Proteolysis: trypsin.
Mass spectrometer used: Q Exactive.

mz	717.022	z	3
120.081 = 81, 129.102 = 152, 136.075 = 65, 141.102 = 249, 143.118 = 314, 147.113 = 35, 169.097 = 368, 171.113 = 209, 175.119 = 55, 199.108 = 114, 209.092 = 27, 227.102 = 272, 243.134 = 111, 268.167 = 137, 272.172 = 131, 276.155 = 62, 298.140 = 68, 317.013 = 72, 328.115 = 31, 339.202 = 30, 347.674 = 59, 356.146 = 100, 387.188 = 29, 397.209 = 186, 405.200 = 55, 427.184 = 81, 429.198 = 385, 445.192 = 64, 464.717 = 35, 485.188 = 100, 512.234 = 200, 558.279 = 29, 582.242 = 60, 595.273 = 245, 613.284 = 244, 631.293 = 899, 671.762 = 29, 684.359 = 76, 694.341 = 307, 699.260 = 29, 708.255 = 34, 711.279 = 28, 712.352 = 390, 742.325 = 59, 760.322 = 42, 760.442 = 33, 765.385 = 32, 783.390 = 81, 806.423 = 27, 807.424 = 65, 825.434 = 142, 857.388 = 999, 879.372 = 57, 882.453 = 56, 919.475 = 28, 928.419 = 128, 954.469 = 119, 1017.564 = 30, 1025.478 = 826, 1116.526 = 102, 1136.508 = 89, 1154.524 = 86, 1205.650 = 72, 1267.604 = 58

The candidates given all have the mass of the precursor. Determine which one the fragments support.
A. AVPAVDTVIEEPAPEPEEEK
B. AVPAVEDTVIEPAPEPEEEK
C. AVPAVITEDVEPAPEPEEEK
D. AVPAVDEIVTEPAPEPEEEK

AVPAVEDTVIEPAPEPEEEK, listed as B.

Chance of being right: 99%
Peak labels:
  129.102 y1-H2O
  141.102 internal-PA-CO
  143.118 a2
  147.113 y1
  169.097 internal-PA
  171.113 b2
  199.108 internal-EP-CO
  209.092 internal-EP-H2O
  227.102 internal-EP
  243.134 internal-IE
  268.167 b3
  276.155 y2
  298.140 internal-EPA
  339.202 b4
  356.146 internal-EPE
  387.188 y3-H2O
  397.209 internal-PAVE
  405.200 y3
  429.198 y7^2
  445.192 internal-VEDT
  464.717 y8^2
  485.188 internal-EPEE
  512.234 internal-PAVED
  582.242 internal-PEPEE
  613.284 y5-H2O
  631.293 y5
  711.279 internal-PEPEEE
  742.325 y6-H2O
  765.385 b8-H2O
  783.390 b8
  857.388 y7
  882.453 b9
  928.419 y8
  1025.478 y9
  1136.508 y10-H2O
  1154.524 y10
  1267.604 y11